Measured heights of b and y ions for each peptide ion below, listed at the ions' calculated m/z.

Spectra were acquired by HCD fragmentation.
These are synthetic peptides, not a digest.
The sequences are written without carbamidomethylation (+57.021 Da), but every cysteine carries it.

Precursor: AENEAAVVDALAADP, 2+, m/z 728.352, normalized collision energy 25
116.071 100 y1
231.098 39 y2
315.130 10 b3
373.172 8 y4
586.247 15 b6
685.315 24 b7
784.384 14 b8
970.448 18 b10
1083.532 14 b11
1154.569 11 b12

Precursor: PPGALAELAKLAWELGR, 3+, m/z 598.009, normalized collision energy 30
175.119 13 y1
252.134 6 b3
323.171 9 b4
345.224 21 y3
422.737 6 y7^2
436.255 7 b5
474.267 21 y4
486.785 15 y8^2
507.293 7 b6
522.303 29 y9^2
531.321 33 b11^2
566.840 18 b12^2
578.846 16 y10^2
636.335 27 b7
660.346 60 y5
678.885 12 y12^2
731.383 100 y6
735.427 11 y13^2
749.419 23 b8
770.946 8 y14^2
799.457 38 y15^2
820.456 56 b9
844.468 71 y7
847.983 87 y16^2
948.551 15 b10
972.562 13 y8

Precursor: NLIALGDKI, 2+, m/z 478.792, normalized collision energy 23
132.102 11 y1
228.134 51 b2
260.197 7 y2
341.218 31 b3
365.229 3 y7^2
412.255 11 b4
432.245 20 y4
525.340 5 b5
545.329 18 y5
616.366 81 y6
729.451 100 y7
825.483 4 b8

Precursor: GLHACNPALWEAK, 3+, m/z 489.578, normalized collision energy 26
147.113 4 y1
171.113 4 b2
218.150 15 y2
308.172 2 b3
323.682 6 y5^2
327.145 9 b6^2
347.193 7 y3
375.671 51 b7^2
379.209 3 b4
407.727 44 y7^2
411.190 19 b8^2
467.732 3 b9^2
533.272 47 y4
539.240 8 b5
625.293 4 b11^2
646.356 100 y5
653.282 62 b6
717.393 22 y6
814.446 21 y7
821.372 15 b8
934.456 3 b9